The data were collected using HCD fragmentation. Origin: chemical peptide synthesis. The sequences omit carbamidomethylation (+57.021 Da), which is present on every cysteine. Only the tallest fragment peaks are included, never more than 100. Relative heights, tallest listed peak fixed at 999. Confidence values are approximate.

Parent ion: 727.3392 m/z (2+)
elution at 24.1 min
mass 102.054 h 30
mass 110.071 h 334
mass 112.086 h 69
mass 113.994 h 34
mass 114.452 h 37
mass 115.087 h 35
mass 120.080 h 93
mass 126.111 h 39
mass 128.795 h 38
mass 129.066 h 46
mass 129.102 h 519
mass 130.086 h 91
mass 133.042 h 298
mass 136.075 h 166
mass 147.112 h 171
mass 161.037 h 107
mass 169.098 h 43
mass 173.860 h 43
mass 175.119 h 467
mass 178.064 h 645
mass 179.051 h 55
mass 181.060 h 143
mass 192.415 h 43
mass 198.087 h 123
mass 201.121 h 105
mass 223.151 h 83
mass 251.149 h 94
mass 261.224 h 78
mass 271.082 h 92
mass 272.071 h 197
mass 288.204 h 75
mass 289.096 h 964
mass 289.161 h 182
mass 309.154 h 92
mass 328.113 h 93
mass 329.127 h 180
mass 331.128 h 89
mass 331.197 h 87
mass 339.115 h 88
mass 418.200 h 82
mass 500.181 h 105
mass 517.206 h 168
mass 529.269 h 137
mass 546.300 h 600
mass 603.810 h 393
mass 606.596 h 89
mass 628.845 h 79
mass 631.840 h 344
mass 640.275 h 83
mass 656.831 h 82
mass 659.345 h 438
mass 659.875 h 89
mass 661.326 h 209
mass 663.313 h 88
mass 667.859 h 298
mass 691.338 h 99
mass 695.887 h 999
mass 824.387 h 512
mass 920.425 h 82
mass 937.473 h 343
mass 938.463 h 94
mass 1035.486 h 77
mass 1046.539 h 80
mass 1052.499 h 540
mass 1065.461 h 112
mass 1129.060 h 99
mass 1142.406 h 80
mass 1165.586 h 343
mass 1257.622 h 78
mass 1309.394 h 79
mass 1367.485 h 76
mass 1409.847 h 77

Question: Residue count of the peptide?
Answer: Peptide length = 11 residues.

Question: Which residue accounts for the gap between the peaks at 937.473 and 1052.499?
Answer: The residue matching the gap of 115.026 is aspartate (D), residue mass 115.027.

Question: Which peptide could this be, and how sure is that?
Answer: CQIDIYDKENR
P(correct): 0.99

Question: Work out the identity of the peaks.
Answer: 175.119 = y1, 289.161 = y2, 418.200 = y3, 546.300 = y4, 661.326 = y5, 824.387 = y6, 937.473 = y7, 1052.499 = y8, 1165.586 = y9, 289.096 = b2, 517.206 = b4, 529.269 = y4-NH3, 271.082 = b2-H2O, 272.071 = b2-NH3, 500.181 = b4-NH3, 133.042 = a1, 102.054 = immonium E, 112.086 = immonium R-NH3, 136.075 = immonium Y

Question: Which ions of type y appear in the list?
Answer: y1, y2, y3, y4, y5, y6, y7, y8 and y9.

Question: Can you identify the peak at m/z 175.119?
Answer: Ion y1 is the peak at m/z 175.119: the last residue (R), charge 1+.

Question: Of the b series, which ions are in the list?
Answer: b2 and b4.

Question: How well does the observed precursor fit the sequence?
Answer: The deviation from the calculated m/z of 727.3406 is -2.0 ppm.